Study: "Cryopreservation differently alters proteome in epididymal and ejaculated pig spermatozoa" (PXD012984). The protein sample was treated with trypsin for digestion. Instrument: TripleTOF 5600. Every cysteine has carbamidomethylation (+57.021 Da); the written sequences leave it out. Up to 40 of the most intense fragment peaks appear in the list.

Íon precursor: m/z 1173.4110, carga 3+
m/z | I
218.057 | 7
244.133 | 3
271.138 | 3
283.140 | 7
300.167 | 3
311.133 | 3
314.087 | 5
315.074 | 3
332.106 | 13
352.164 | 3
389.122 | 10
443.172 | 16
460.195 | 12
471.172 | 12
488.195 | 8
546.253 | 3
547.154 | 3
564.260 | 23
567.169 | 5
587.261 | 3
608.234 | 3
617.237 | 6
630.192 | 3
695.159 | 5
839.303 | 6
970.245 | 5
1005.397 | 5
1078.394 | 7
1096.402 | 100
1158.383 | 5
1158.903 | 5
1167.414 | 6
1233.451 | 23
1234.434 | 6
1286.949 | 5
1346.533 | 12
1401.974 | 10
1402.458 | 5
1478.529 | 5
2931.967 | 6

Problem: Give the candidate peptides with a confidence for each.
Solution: CGNGVVEDDEQCDCGSDCDIHPCCDQTCR
Chance of being right: 99%
Close rivals: -

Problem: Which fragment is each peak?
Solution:
218.057 → b2
314.087 → b3-H2O
315.074 → b3-NH3
332.106 → b3
389.122 → b4
460.195 → a5
471.172 → b5-NH3
488.195 → b5
546.253 → y4-H2O
564.260 → y4
587.261 → b6
608.234 → y9-H2O++
617.237 → y9++
839.303 → y6
1078.394 → y8-H2O
1096.402 → y8
1158.383 → y18++
1167.414 → precursor-H2O+++
1233.451 → y9
1286.949 → y20++
1346.533 → y10
1401.974 → y22++
1478.529 → b13
2931.967 → y23

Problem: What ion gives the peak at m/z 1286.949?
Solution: m/z 1286.949: y20++, the last 20 residues (EQCDCGSDCDIHPCCDQTCR), charge 2+.